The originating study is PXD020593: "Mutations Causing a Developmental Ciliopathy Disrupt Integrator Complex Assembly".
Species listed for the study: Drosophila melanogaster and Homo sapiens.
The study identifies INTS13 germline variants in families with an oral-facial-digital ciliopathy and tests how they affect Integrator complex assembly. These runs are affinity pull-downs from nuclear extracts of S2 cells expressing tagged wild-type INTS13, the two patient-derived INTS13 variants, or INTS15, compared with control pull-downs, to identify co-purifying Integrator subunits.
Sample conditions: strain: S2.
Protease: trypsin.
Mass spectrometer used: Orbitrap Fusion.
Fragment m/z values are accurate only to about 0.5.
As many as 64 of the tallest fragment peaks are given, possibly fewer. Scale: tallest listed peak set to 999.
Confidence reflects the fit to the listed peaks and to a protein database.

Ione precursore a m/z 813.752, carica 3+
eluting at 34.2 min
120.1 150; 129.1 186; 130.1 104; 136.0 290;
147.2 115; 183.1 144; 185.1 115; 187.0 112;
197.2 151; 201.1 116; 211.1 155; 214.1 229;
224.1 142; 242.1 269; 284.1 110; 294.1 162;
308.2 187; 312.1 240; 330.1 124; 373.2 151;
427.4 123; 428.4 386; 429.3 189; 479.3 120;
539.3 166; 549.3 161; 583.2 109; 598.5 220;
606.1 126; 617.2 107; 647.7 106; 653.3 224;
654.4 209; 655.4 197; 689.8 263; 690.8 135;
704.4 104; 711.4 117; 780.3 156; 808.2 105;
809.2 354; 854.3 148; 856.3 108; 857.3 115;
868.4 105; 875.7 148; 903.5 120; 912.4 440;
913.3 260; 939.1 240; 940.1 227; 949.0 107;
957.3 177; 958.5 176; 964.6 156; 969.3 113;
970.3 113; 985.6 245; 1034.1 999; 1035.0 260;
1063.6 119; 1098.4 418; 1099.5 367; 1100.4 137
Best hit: QLMPPWQPLHLPFPSQFGYR (fairly confident)
PTMs: none | Calculated mass: 2438.2358 Da | Matched intensity: 34% | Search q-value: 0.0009 | Organism: Drosophila melanogaster | Observed mass: 2438.234 Da
Fragment ions: 120.1 (F immonium), 136.0 (Y immonium), 214.1 (a(2)), 224.1 (b(2)-H2O), 242.1 (b(2)), 373.2 (b(3)), 549.3 (b(5)-H2O), 653.3 (y(5)-NH3), 689.8 (y(17)^3), 780.3 (y(13)^2), 854.3 (y(7)), 985.6 (y(16)^2), 1034.1 (y(17)^2), 1098.4 (y(9)), 1099.5 (y(9) 13C)